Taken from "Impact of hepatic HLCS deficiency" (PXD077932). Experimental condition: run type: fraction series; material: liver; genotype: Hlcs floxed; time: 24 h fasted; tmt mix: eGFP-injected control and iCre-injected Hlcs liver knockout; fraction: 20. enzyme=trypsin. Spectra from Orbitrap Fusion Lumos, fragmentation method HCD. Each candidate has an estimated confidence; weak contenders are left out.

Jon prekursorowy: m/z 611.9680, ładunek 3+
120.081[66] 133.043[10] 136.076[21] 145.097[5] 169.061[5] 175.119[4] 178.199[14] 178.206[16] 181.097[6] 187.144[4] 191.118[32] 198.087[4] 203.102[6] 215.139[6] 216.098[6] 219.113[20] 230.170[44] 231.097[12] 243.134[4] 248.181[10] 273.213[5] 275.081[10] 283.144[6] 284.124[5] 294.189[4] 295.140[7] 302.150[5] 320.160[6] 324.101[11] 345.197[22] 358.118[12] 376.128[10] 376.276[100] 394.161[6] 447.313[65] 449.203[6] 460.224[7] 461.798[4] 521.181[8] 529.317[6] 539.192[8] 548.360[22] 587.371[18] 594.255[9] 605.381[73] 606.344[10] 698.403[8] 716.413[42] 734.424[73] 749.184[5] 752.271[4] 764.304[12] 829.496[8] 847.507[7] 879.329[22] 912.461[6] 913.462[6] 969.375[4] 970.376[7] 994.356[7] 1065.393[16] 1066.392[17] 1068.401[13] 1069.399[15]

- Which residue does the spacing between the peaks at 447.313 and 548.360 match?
  Peak-to-peak difference 101.047; matches threonine (T), residue mass 101.048.

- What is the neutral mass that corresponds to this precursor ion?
  Applying (m/z − 1.00728) × 3 yields 1832.882 Da.

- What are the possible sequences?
  - FATEYC[Carbamidomethyl]NTIEGTAK[TMT6plex] (99%)

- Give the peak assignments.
  - immonium F, 120.081
- immonium C(cam), 133.043
- immonium Y, 136.076
- int TI-CO, 187.144
- a2, 191.118
- int NT-H2O, 198.087
- int TE-CO, 203.102
- int TI, 215.139
- int NT, 216.098
- b2, 219.113
- intact tag, 230.170
- int TE, 231.097
- int IE, 243.134
- int C[Carbamidomethyl]N, 275.081
- y4-H2O(2+), 294.189
- b3-H2O, 302.150
- b3, 320.160
- int YC[Carbamidomethyl], 324.101
- int C[Carbamidomethyl]NT-H2O, 358.118
- int C[Carbamidomethyl]NT, 376.128
- y1, 376.276
- int TEY, 394.161
- y2, 447.313
- b4, 449.203
- int YC[Carbamidomethyl]NT, 539.192
- y3, 548.360
- y4-H2O, 587.371
- b5-H2O, 594.255
- y4, 605.381
- y5-H2O, 716.413
- y5, 734.424
- y6-H2O, 829.496
- y6, 847.507
- b8-H2O, 969.375

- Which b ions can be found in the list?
  b2, b3 and b4.

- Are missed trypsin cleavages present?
  None.

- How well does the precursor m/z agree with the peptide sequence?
  With a calculated m/z of 611.9679, the error comes to +0.2 ppm.